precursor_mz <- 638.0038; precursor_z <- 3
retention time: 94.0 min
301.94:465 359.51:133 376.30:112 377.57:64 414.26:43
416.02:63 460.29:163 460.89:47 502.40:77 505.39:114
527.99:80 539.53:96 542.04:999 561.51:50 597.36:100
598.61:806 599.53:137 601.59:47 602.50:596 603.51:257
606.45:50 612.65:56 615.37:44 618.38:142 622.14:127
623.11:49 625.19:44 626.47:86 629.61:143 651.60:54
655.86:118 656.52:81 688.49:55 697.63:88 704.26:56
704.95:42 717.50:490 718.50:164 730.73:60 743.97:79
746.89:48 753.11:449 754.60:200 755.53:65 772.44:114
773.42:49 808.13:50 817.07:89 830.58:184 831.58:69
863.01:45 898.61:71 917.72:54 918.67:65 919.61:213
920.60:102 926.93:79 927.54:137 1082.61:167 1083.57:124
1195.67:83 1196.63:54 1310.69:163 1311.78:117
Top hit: [+229.1629]-PSPNM[+15.9949]FYIDPEK[+229.1629]
Reliability: fairly high
Also possible: none
Chemical formula: C82[13C]8H136N16[15N]2O25S; Monoisotopic mass: 1910.9854 Da; Intensity explained: 64%; Cleavages seen: 8 of 11
Annotation: 301.94: y3++ | 359.51: y4++ | 376.30: y1 | 414.26: b2 | 416.02: y5++ | 460.29: b6++ | 505.39: y2 | 542.04: b7++ | 598.61: b8++ | 602.50: y3 | 603.51: y3 iso1 | 655.86: b9++ | 717.50: y4 | 718.50: y4 iso1 | 772.44: b5 | 773.42: b5 iso1 | 830.58: y5 | 831.58: y5 iso1 | 919.61: b6 | 920.60: b6 iso1 | 1082.61: b7 | 1083.57: b7 iso1 | 1195.67: b8 | 1196.63: b8 iso1 | 1310.69: b9 | 1311.78: b9 iso1

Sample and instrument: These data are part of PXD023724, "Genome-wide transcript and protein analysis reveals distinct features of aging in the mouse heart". The sample was prepared from Mus musculus. Recorded for this sample: strain: Diversity Outbred; material: heart; mixed in run: 10 mice of ages 6, 12 and 18 months, both sexes. The protein sample was treated with trypsin for digestion. Fragmentation by CID; spectra measured on Orbitrap Fusion. Fragment masses are of low resolution, good to about 0.5 m/z.